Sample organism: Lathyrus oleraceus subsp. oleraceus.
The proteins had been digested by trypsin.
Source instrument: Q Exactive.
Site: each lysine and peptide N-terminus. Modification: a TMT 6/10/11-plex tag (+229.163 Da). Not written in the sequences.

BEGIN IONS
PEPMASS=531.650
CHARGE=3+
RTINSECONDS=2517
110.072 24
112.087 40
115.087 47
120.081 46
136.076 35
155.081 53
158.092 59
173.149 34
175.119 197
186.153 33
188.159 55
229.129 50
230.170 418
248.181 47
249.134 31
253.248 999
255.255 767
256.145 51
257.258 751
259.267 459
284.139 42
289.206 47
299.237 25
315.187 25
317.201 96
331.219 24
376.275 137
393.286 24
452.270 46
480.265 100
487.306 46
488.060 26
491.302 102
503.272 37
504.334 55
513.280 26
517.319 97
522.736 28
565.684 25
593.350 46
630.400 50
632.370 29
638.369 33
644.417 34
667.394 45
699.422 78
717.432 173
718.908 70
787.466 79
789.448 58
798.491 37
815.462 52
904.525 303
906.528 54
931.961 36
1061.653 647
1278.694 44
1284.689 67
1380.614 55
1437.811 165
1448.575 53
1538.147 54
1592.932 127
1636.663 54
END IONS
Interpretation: SYLGRPWQK (confidence 90%)
Elemental formula: C69[13C]8H119N17[15N]2O17
Calculated mass: 1591.9240 Da
Share of listed intensity explained: 17%
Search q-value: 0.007
Neutral mass: 1591.928 Da
Residues whose order the peaks leave open: G4-R5
Fragment ions:
- 230.170: tag ion
- 376.275: y1+
- 1592.932: precursor+
- 480.265: b2+
- 317.201: b1+
- 787.466: y4+
- 789.448: b5-NH3+
- 504.334: y2+
- 289.206: a1+
- 593.350: b3+
- 487.306: y2-NH3+
- 452.270: b6++
- 112.087: R-NH3 immonium
- 136.076: Y immonium